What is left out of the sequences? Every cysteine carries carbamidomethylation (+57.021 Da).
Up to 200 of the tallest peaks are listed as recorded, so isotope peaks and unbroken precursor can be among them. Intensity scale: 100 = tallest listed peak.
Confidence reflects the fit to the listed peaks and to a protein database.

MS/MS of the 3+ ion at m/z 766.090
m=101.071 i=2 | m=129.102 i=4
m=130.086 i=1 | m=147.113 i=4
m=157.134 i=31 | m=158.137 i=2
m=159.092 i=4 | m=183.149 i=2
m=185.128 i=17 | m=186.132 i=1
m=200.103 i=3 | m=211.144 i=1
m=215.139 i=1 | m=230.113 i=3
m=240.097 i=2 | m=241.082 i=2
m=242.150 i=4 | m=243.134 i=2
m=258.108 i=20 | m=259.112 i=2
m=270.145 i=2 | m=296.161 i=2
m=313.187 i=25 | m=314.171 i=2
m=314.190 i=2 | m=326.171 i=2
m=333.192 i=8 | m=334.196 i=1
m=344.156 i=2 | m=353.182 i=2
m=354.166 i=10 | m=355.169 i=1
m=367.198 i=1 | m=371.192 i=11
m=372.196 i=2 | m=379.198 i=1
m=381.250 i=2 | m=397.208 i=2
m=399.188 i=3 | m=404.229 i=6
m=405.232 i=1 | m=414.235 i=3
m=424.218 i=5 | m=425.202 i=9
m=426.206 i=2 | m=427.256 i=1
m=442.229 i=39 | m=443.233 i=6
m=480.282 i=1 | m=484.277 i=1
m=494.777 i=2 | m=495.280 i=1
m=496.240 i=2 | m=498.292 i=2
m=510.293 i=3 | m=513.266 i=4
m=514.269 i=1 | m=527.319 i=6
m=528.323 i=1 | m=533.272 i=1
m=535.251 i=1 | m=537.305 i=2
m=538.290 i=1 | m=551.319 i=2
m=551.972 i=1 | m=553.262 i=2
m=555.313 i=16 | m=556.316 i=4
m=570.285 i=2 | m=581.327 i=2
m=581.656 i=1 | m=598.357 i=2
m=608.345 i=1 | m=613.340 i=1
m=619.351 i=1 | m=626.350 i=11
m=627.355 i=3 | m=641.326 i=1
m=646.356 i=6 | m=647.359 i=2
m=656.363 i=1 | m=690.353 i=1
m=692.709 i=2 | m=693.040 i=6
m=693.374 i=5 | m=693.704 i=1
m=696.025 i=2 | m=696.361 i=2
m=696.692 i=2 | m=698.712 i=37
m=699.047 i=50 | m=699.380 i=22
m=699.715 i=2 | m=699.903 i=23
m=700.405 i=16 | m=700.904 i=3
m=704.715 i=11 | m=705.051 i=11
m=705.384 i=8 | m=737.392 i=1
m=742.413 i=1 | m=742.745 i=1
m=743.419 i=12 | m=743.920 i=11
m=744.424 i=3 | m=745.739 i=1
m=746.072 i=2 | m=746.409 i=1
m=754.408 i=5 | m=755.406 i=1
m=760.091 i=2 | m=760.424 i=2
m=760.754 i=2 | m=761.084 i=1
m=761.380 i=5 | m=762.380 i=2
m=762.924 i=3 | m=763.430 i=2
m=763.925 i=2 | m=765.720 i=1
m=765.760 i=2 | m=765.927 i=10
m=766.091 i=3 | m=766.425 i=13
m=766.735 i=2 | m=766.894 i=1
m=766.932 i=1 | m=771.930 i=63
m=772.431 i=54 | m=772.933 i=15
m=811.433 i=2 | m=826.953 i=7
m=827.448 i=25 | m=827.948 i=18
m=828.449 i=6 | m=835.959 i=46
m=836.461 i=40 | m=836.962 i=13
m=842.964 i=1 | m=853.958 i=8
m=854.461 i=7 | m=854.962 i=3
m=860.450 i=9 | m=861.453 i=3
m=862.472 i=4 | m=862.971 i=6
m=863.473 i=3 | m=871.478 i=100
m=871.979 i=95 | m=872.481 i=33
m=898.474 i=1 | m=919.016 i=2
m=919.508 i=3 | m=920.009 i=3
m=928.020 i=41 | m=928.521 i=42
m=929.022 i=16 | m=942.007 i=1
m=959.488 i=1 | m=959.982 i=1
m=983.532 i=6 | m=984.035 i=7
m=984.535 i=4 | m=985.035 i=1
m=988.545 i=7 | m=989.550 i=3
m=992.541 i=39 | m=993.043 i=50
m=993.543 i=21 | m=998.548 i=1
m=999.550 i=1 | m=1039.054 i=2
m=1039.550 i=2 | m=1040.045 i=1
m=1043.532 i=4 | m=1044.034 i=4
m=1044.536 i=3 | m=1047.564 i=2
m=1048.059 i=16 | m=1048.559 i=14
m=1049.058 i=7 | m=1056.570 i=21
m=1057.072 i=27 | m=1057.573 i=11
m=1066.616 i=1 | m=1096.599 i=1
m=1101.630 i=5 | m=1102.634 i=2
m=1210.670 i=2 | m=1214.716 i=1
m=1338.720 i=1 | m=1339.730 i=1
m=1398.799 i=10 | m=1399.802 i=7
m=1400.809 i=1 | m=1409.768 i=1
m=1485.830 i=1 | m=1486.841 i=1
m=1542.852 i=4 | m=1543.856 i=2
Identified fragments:
y1 +K 147.113
y2 +W 333.192
y3 +A 404.229
y4 +E 533.272
y5 +L 646.356
y6 +D 761.380
y7 +V 860.450
y8 +K 988.545
y8 2+ 494.777
y9 +L 1101.630
y9 2+ 551.319
y10 +L 1214.716
y12 +PS 1398.799
y12 2+ 699.903
y13 +S 1485.830
y13 2+ 743.419
y14 +G 1542.852
y14 2+ 771.930
y15 2+ +Q 835.959
y16 2+ +A 871.478
y17 2+ +L 928.020
y18 2+ +E 992.541
y19 2+ +Q 1056.570
y19 3+ 704.715
y20 3+ +I 742.413
b2 +AI 185.128
b3 +Q 313.187
b4 +E 442.229
b5 +L 555.313
b6 +A 626.350
b7 +Q 754.408
b8 +G 811.433
y1-H2O 129.102
y1-NH3 130.086
y14-H2O 2+ 762.924
y15-H2O 2+ 826.953
y15-NH3 2+ 827.448
y16-H2O 2+ 862.472
y16-NH3 2+ 862.971
y17-H2O 2+ 919.016
y17-NH3 2+ 919.508
y18-H2O 2+ 983.532
y19-H2O 2+ 1047.564
y19-NH3 2+ 1048.059
b3-NH3 296.161
b4-H2O 424.218
b4-NH3 425.202
b5-H2O 537.305
b5-NH3 538.290
b6-H2O 608.345
a2 157.134
a4 414.235
a5 527.319
a6 598.357
p-H2O 3+ 760.091
p 3+ 766.091
int. AQ 200.103
int. EL-CO 215.139
int. QE-CO 230.113
int. QE-H2O 240.097
int. IQ 242.150
int. EL 243.134
int. QE 258.108
int. ELA 314.171
int. AQGS 344.156
int. IQE-H2O 353.182
int. IQE 371.192
int. IQEL 484.277
immonium Q 101.071
immonium W 159.092
a2 iso1 158.137
b2 iso1 186.132
int. QE iso1 259.112
b3 iso1 314.190
y2 iso1 334.196
int. IQE iso1 372.196
y3 iso1 405.232
b4-NH3 iso1 426.206
b4 iso1 443.233
y8 2+ iso1 495.280
a5 iso1 528.323
b5 iso1 556.316
b6 iso1 627.355
y5 iso1 647.359
y12 2+ iso1 700.405
y12 2+ iso2 700.904
y19 3+ iso1 705.051
y19 3+ iso2 705.384
y20 3+ iso1 742.745
y13 2+ iso1 743.920
y13 2+ iso2 744.424
b7 iso1 755.406
p-H2O 3+ iso1 760.424
p-H2O 3+ iso2 760.754
p-H2O 3+ iso3 761.084
y6 iso1 762.380
y14-H2O 2+ iso1 763.430
y14-H2O 2+ iso2 763.925
y14 2+ iso1 772.431
y14 2+ iso2 772.933
y15-NH3 2+ iso1 827.948
y15-NH3 2+ iso2 828.449
y15 2+ iso1 836.461
y15 2+ iso2 836.962
y7 iso1 861.453
y16-NH3 2+ iso1 863.473
y16 2+ iso1 871.979
y16 2+ iso2 872.481
y17-NH3 2+ iso1 920.009
y17 2+ iso1 928.521
y17 2+ iso2 929.022
y18-H2O 2+ iso1 984.035
y18-H2O 2+ iso2 984.535
y18-H2O 2+ iso3 985.035
y8 iso1 989.550
y18 2+ iso1 993.043
y18 2+ iso2 993.543
y19-NH3 2+ iso1 1048.559
y19-NH3 2+ iso2 1049.058
y19 2+ iso1 1057.072
y19 2+ iso2 1057.573
y9 iso1 1102.634
y12 iso1 1399.802
y12 iso2 1400.809
y13 iso1 1486.841
y14 iso1 1543.856
Suggested sequence: AIQELAQGSPSLLKVDLEAWK (prob. 0.99)
Mods: none | Molecular formula: C104H170N26O32 | Calculated mass: 2295.2474 Da | Explained intensity: 83% | Cleavages seen: 19 of 20 | Observed mass: 2295.248 Da | Order taken from the database: P10-S11

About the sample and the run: The sample: run type: standard. Which fragmentation method? HCD. These are synthetic peptides, not a digest.